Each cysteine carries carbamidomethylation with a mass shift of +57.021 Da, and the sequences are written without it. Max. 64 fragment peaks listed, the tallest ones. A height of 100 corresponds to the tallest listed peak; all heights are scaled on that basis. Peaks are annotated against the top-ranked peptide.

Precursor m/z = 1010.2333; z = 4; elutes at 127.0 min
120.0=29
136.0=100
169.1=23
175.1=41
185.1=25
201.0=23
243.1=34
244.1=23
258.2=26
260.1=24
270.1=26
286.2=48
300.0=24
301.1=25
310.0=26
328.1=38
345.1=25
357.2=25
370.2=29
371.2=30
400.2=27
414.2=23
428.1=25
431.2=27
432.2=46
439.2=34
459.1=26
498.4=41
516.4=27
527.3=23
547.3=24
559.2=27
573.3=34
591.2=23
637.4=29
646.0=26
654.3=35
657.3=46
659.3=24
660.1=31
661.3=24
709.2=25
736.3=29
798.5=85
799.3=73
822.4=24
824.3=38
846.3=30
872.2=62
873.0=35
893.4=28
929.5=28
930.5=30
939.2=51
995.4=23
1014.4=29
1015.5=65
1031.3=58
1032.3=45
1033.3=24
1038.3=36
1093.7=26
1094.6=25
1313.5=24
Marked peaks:
y1 +R: 175.1
y3 +IG: 345.1
y4 +S: 432.2
y6 +LN: 659.3
y7 +Y: 822.4
y8 +A: 893.4
y15²⁺: 798.5
y17²⁺ +DF: 929.5
y21²⁺: 1093.7
b2 +AP: 169.1
b3 +M: 300.0
b4 +M: 431.2
b5 +Q: 559.2
b6 +T: 660.1
b8 +AD: 846.3
b10 +GQ: 1031.3
b12²⁺ +IE: 637.4
y3-NH3: 328.1
y4-H2O: 414.2
y19²⁺ or b10-NH3: 1014.4
F immonium: 120.0
Y immonium: 136.0
b10 M+1: 1032.3
First choice: APMMQTADGQIEESYSISAGLDFPSVGPQHAYLNSIGR (secure)
Mods: none
Elemental formula: C175H269N47O59S2
Monoisotopic mass: 4036.8935 Da
Mass error: +2.6 ppm
Share of listed intensity explained: 39%
Backbone bonds with an ion: 17 of 37
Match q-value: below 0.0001
Observed mass: 4036.904 Da
Order not fixed by the main ion series: A1-P2, A7-D8, G9-Q10, I11-E12, E13-I17, S18-L21, D22-F23, P24-H30, L33-N34, I36-G37

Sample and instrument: Species: Salmonella phage SPN3US. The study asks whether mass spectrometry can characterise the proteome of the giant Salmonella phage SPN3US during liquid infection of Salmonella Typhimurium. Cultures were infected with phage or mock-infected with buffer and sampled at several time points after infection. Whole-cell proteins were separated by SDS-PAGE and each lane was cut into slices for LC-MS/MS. Conditions of this sample: material: cells; medium: M9CA medium with glucose. Digestion enzyme: trypsin. Data were collected on Orbitrap Fusion Lumos. Fragment masses are of low resolution, good to about 0.5 m/z.